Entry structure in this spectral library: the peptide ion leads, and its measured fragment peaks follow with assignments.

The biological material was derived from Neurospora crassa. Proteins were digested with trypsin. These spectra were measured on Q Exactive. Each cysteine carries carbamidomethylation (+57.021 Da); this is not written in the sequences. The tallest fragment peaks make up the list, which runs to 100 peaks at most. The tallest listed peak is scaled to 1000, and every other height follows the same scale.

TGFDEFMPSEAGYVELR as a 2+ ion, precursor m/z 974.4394
BEGIN PEAKS
	1527.707 → 13 "y13"
	1398.681 → 80 "y12"
	1251.603 → 199 "y11"
	1233.605 → 13 "y11-H2O"
	1120.566 → 1000 "y10"
	1103.533 → 46 "y10-NH3"
	1102.538 → 42 "y10-H2O"
	1023.510 → 69 "y9"
	993.484 → 35
	946.459 → 15
	936.469 → 46 "y8"
	892.444 → 15
	807.441 → 136 "y7"
	736.406 → 65 "y6"
	697.284 → 31 "b6"
	679.276 → 56 "b6-H2O"
	669.285 → 31 "a6"
	661.258 → 28
	652.265 → 37
	651.275 → 31
	605.257 → 31 "int(PSEAGY)"
	588.231 → 72
	577.261 → 16
	550.218 → 64 "b5"
	532.206 → 93 "b5-H2O"
	523.221 → 46
	522.225 → 32
	516.315 → 32 "y4"
	514.195 → 38
	505.201 → 30
	504.222 → 14
	493.204 → 13
	486.201 → 16
	463.236 → 26
	459.187 → 36
	421.173 → 147 "b4"
	417.245 → 34 "y3"
	403.160 → 59 "b4-H2O"
	399.166 → 17
	392.146 → 120 "int(FDE)"
	385.138 → 15
	375.206 → 17
	375.167 → 31
	374.136 → 27 "int(FDE-H2O)"
	364.152 → 43
	360.156 → 12
	349.190 → 29
	349.150 → 25
	347.124 → 41
	346.140 → 43
	344.161 → 27
	320.160 → 16 "int(GYV)"
	320.125 → 70 "int(GFD)"
	306.145 → 63 "b3"
	288.204 → 160 "y2"
	288.135 → 34 "b3-H2O"
	277.118 → 80 "int(EF)"
	263.103 → 77 "int(FD)"
	261.125 → 50
	259.109 → 14 "int(EF-H2O)"
	251.123 → 14
	249.124 → 41 "int(EF-CO)"
	246.091 → 15
	245.077 → 136 "int(DE)"
	244.094 → 13
	242.151 → 24
	240.134 → 14
	233.096 → 14
	231.115 → 12
	218.150 → 27
	217.100 → 15
	217.081 → 28 "int(SE)"
	215.139 → 29
	212.104 → 27
	207.113 → 15
	205.097 → 33 "int(GF)"
	201.124 → 28
	199.072 → 14 "int(SE-H2O)"
	197.093 → 28
	187.072 → 12
	185.165 → 33
	185.093 → 30 "int(PS)"
	184.074 → 74
	177.102 → 47 "int(GF-CO)"
	175.120 → 143 "y1"
	173.129 → 17
	169.098 → 15
	159.092 → 29
	159.077 → 70 "b2"
	158.093 → 16 "y1-NH3"
	147.114 → 54
	136.076 → 61 "Y immonium"
	131.082 → 15 "a2"
	130.087 → 17
	129.103 → 95
	120.081 → 428 "F immonium"
	110.072 → 61
	104.053 → 32 "M immonium"
	102.056 → 16 "E immonium"
	101.072 → 32
END PEAKS
Chance of being right: 99%

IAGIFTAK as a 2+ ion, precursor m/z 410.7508
BEGIN PEAKS
	799.428 → 26
	707.409 → 217 "y7"
	689.407 → 26
	636.372 → 246 "y6"
	595.302 → 126
	543.297 → 29
	472.255 → 77
	466.267 → 177 "y4"
	464.249 → 72
	448.257 → 69 "y4-H2O"
	444.262 → 26
	402.718 → 26
	401.218 → 83
	396.227 → 25
	396.120 → 82
	391.236 → 378
	390.211 → 90
	385.225 → 32
	378.107 → 35
	377.186 → 29
	368.126 → 89
	359.171 → 27
	354.110 → 87
	350.114 → 34
	339.202 → 36
	331.236 → 34
	326.114 → 259
	325.188 → 40
	322.189 → 29
	319.198 → 228 "y3"
	318.181 → 63 "int(GIF)"
	308.105 → 81
	306.160 → 66
	302.151 → 73
	298.121 → 32
	295.186 → 65
	289.135 → 27
	288.204 → 95
	268.167 → 63
	263.141 → 79
	256.167 → 105
	254.152 → 25
	249.124 → 98
	246.127 → 26
	245.129 → 86
	244.166 → 1000
	244.093 → 38
	242.187 → 29
	242.150 → 194 "b3"
	236.111 → 29
	235.144 → 67
	231.113 → 74
	228.136 → 72
	227.066 → 149
	226.156 → 184
	226.083 → 91
	221.129 → 39
	218.151 → 367 "y2"
	217.134 → 38
	216.098 → 144
	213.161 → 158
	209.056 → 80
	201.124 → 63 "y2-NH3"
	200.140 → 306 "y2-H2O"
	199.072 → 117
	197.129 → 37
	185.165 → 40
	185.129 → 175 "b2"
	185.092 → 30
	185.056 → 34
	183.150 → 104
	183.114 → 175
	181.062 → 56
	175.120 → 209
	173.093 → 28
	171.113 → 35
	171.077 → 36
	170.060 → 213
	169.134 → 41
	159.092 → 166
	158.093 → 81
	157.134 → 551 "a2"
	157.062 → 68
	155.118 → 88
	155.082 → 92
	147.125 → 28
	147.113 → 702 "y1"
	147.102 → 33
	143.118 → 82
	136.076 → 213
	130.087 → 262 "y1-NH3"
	130.066 → 142
	129.103 → 862 "y1-H2O"
	129.066 → 30
	120.081 → 584 "F immonium"
	116.071 → 37
	110.072 → 155
	104.053 → 30
	102.056 → 183
	101.071 → 34
END PEAKS
Chance of being right: 99%

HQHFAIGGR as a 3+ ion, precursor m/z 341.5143
BEGIN PEAKS
	799.372 → 21
	620.348 → 31 "y6"
	594.374 → 19
	585.313 → 76
	530.282 → 25
	473.284 → 171 "y5"
	457.255 → 22
	441.220 → 32
	403.184 → 87 "b3"
	402.246 → 146 "y4"
	385.220 → 28 "y4-NH3"
	385.174 → 328 "b3-H2O"
	383.215 → 22
	369.193 → 22
	368.144 → 148
	367.161 → 29
	364.113 → 21
	320.667 → 18
	312.180 → 24
	304.161 → 35
	295.152 → 22
	294.120 → 27
	289.164 → 174 "y3"
	272.171 → 113
	272.136 → 98 "y3-NH3"
	272.055 → 16
	266.126 → 153 "b2"
	261.631 → 24
	255.146 → 35
	254.162 → 15
	251.152 → 30
	249.098 → 99 "b2-NH3"
	248.115 → 33 "b2-H2O"
	237.135 → 33
	232.142 → 22 "y2"
	223.156 → 19
	221.117 → 20
	221.102 → 16
	215.115 → 25 "y2-NH3"
	210.605 → 16
	202.097 → 61 "b3++"
	195.088 → 29
	191.119 → 26
	188.099 → 104
	178.134 → 19
	178.062 → 20
	175.120 → 300 "y1"
	170.061 → 182
	169.118 → 17
	166.062 → 39
	159.093 → 29
	158.092 → 125 "y1-NH3"
	157.134 → 26
	155.094 → 28
	147.114 → 22
	143.118 → 17
	136.077 → 24
	132.081 → 34
	129.103 → 185
	120.081 → 1000 "F immonium"
	116.072 → 32
	115.087 → 22
	112.088 → 59 "R-NH3 immonium"
	110.072 → 605 "H immonium"
	104.053 → 14
	103.055 → 24
	100.078 → 13
END PEAKS
Chance of being right: 99%